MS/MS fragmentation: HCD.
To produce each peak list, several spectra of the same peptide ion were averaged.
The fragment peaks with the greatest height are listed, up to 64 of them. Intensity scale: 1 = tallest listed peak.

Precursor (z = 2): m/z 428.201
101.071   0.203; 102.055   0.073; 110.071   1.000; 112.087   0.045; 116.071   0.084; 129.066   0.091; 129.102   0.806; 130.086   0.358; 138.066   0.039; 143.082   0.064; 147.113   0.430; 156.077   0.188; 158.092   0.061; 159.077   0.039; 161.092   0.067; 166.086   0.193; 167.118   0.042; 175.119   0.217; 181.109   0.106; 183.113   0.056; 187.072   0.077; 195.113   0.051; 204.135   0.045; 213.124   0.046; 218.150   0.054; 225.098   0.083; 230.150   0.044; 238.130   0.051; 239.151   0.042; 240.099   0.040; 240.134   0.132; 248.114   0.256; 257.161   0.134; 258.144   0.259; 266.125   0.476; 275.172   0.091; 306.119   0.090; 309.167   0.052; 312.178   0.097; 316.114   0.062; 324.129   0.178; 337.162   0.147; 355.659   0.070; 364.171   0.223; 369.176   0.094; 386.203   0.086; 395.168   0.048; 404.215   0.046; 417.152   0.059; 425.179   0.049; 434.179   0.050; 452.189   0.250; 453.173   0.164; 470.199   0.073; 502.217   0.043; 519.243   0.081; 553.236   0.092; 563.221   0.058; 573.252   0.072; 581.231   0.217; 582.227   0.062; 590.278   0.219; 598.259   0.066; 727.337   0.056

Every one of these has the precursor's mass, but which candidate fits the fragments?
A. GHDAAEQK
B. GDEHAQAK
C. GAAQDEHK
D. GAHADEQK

D - GAHADEQK. b and y ions matched to peaks: 6 for A, 2 for B, 4 for C and 12 for D.

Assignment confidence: 0.99
Ions assigned: imm. H 110.071; y1-H2O 129.102; b3 266.125; y1 147.113; y1-NH3 130.086; y2-NH3 258.144; b3-H2O 248.114; b5 452.189; y6++ 364.171; y5 590.278; b6 581.231; a2 101.071; HAD internal 324.129; HADE internal 453.173; b4 337.162; y2-H2O 257.161; a6 553.236; b2 129.066; y2 275.172; y3-H2O 386.203; y4 519.243; AD internal 187.072; imm. E 102.055; y5-NH3 573.252; y6-NH3++ 355.659; b6 M+1 582.227; ADE internal 316.114; b6-H2O 563.221; y6 727.337; a4 309.167; a3 238.130; b5-H2O 434.179; AHAD internal 395.168; y3 404.215; y4-NH3 502.217; AD-CO internal 159.077